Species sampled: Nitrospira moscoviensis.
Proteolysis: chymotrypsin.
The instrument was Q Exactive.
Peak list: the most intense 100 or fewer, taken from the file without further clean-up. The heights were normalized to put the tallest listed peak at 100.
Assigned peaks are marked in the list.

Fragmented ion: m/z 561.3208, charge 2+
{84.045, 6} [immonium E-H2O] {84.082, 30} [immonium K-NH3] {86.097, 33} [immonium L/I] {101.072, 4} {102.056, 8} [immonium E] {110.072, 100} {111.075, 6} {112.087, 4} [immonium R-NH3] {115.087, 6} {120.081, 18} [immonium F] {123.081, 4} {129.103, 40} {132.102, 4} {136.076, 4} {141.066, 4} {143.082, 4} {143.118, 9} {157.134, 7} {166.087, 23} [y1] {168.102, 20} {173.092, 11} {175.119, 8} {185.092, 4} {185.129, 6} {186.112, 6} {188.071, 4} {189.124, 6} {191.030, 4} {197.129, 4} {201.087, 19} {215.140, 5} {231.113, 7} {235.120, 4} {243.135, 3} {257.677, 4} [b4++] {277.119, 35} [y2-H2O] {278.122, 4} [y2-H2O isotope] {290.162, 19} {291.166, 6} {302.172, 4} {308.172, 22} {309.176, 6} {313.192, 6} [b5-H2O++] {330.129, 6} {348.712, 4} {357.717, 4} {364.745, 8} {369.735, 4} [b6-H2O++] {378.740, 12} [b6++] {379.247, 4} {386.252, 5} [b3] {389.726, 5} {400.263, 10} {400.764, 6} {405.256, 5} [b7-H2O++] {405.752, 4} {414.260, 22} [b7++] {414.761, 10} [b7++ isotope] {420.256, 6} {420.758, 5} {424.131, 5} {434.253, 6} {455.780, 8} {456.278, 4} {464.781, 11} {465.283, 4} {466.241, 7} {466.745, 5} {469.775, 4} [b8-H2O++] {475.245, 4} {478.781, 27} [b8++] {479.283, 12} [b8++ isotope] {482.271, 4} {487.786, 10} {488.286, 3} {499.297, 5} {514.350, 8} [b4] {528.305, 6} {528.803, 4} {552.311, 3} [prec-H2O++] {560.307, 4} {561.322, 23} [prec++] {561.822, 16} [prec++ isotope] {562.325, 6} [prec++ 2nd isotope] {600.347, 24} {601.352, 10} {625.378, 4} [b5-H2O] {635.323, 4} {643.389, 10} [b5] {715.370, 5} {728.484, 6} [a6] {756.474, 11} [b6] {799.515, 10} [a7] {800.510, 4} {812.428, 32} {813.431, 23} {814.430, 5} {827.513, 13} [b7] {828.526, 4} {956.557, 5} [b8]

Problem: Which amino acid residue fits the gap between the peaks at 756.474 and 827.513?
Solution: Measured gap 71.039 versus residue mass 71.037: a match to alanine (A).

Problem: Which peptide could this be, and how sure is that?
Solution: RTKKELAEF, near certain

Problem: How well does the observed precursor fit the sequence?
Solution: Taking 561.3193 as the calculated m/z, the error equals +2.7 ppm.

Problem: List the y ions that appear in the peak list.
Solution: y1.